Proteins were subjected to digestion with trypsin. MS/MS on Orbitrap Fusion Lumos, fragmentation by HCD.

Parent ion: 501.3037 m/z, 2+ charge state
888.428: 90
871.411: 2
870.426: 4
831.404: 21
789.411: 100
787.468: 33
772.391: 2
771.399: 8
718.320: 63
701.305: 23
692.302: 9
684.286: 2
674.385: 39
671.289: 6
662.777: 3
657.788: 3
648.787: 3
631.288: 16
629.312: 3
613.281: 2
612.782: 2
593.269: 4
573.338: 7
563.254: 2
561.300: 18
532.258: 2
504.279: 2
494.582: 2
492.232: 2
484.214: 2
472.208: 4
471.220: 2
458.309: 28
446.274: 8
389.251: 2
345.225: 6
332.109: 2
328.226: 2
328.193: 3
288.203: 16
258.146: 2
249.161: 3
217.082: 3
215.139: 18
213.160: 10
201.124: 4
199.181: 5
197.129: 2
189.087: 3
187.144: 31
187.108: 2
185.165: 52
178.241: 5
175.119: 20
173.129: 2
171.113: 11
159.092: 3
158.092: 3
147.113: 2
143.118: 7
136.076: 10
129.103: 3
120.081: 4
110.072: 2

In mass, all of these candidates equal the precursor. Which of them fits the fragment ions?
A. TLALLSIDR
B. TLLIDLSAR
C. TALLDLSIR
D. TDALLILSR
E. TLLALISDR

B
b and y ion matches: 3 for A, 7 for B, 2 for C, 2 for D and 5 for E.

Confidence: 99%
Annotation:
y1-17: 158.092
y1: 175.119
a2: 187.144
b2-18: 197.129
b2: 215.139
b3: 328.226
y4: 446.274
y5: 561.300
y6: 674.385
y7: 787.468